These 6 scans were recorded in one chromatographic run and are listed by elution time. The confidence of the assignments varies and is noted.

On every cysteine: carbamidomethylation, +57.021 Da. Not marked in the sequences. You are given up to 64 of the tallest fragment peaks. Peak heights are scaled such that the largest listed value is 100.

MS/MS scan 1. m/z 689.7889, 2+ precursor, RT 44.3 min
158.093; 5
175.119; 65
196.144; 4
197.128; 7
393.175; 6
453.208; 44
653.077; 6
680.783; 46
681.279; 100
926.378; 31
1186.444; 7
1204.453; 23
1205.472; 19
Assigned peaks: nothing assigned
Interpretation: no peptide assigned
Measured neutral mass: 1377.563 Da

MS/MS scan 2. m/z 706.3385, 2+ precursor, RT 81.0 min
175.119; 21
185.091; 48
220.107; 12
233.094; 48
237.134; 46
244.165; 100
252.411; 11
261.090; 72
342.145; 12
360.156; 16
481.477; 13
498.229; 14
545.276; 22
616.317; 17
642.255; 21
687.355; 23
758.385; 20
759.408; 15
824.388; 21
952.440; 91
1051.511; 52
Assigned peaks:
ion	m/z
y1 +R	175.119
y7	824.388
y8 +Q	952.440
y9 +V	1051.511
b2 +EM	261.090
b3 +V	360.156
b3-H2O	342.145
a2	233.094
Interpretation: EMVVQEQSSFAR isolated at M+1 (probable)
Backbone bonds with an ion: 5 of 11; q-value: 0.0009; Measured neutral mass: 1410.662 Da (M+1 peak); Residues whose order the peaks leave open: E1-M2, E6-A11

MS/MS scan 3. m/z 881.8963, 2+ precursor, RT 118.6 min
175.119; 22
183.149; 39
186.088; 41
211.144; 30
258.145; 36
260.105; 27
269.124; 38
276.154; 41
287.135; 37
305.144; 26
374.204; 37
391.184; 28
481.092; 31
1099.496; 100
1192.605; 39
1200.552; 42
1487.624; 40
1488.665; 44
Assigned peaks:
ion	m/z
y2 +EK	276.154
y10	1099.496
y11 +T	1200.552
b2 +AN	186.088
b3 +T	287.135
b14	1487.624
y2-H2O	258.145
b3-H2O	269.124
Interpretation: ANTFETPTGNLGFDEK, carrying a sodium ion in place of a proton (+21.982 Da) at an undetermined site (uncertain)
Measured neutral mass: 1761.778 Da

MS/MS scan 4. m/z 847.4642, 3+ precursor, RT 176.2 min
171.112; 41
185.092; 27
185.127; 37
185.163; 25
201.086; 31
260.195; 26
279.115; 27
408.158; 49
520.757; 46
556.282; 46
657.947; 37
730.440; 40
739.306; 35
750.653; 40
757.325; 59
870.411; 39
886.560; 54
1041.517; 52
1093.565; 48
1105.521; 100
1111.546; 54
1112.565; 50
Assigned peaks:
ion	m/z
y2 +IK	260.195
y8	886.560
b7	757.325
b8 +L	870.411
b10++ +IG	520.757
b11 +A	1111.546
b11++	556.282
b7-H2O	739.306
Interpretation: HFADQASLIGALATEQPTTTILIK isolated at M+1 (probable)
Backbone bonds with an ion: 6 of 23; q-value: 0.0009; Measured neutral mass: 2539.371 Da (M+1 peak); Residues whose order the peaks leave open: H1-S7, I9-G10, L12-Q16, P17-L22, I23-K24

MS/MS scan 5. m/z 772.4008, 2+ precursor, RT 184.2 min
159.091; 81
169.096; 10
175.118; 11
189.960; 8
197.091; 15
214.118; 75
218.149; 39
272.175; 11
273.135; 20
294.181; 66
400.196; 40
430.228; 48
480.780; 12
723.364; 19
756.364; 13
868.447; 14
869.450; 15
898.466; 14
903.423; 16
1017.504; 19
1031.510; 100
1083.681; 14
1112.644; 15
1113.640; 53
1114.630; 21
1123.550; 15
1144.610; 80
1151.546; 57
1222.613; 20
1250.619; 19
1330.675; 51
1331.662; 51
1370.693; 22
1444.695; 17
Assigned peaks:
ion	m/z
y2 +FK	294.181
y7	868.447
y8 +Y	1031.510
y9 +L	1144.610
y10 +W	1330.675
b2 +VN	214.118
b3 +W	400.196
b9	1151.546
b10 +V	1250.619
b2-NH3	197.091
a9	1123.550
a10	1222.613
Imm-W	159.091
y7 isotope	869.450
Interpretation: VNWLYINPEVFK and a sodium ion in place of a proton (+21.982 Da), position not fixed by the fragments (probable)
Measured neutral mass: 1542.787 Da

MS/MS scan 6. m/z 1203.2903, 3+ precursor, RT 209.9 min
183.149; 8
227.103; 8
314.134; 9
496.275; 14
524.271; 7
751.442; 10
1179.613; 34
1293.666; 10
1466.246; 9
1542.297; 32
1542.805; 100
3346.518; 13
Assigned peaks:
ion	m/z
y21++	1179.613
y28++	1542.297
b3 +SPE	314.134
b5 +PI	524.271
a5	496.275
y28++ isotope	1542.805
Interpretation: SPEPIPGSEEIIPAEAVLIAFGFRPSPAPWFER isolated at M+1 (uncertain)
Measured neutral mass: 3606.849 Da (M+1 peak)

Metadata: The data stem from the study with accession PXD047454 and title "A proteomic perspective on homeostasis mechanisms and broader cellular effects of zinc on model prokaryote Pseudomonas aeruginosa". The sample under study is from Pseudomonas aeruginosa PAO1. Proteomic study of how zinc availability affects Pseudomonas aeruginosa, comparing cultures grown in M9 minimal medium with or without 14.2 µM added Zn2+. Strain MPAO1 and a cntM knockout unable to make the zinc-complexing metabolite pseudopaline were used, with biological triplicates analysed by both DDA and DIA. Experimental condition: material: cells; medium: M9 minimal medium; time: 16 h (mid-log phase). Digestion enzyme: trypsin. Analysis was carried out on Q Exactive.